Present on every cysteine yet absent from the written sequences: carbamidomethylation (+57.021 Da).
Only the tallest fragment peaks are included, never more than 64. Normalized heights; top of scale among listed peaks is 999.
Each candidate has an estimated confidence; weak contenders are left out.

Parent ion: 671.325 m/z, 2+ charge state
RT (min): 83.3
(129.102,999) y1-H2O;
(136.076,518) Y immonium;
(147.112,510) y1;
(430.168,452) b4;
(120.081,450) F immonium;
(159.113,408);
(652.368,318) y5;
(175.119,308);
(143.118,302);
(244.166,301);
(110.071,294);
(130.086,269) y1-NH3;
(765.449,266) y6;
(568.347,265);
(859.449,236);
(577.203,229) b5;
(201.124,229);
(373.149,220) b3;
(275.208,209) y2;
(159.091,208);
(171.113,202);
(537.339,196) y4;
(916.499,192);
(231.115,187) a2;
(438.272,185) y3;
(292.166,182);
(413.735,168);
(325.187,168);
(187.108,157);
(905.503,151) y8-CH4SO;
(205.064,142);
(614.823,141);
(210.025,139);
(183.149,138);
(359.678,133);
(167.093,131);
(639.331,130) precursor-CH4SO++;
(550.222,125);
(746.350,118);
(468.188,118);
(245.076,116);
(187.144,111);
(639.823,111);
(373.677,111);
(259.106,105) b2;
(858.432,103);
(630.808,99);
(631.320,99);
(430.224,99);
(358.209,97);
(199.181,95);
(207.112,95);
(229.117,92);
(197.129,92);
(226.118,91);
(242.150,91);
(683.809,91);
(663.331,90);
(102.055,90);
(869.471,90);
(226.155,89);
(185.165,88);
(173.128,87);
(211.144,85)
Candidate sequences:
- (pyro)-QFNGM(ox)IDVYKK (0.90)
Modified residues: cyclisation to pyroglutamate on the N-terminus and oxidation on M5
Molecular formula: C61H92N14O18S
Calculated mass: 1340.6435 Da
Matched intensity: 43%
Bond coverage: 9 of 10
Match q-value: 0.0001
Precursor neutral mass: 1340.635 Da
Order taken from the database: Q1-F2

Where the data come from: Source organism: Dreissena rostriformis bugensis. Sample details: material: digestive gland. Protein digestion was performed with trypsin. Spectrometer: Q Exactive HF-X.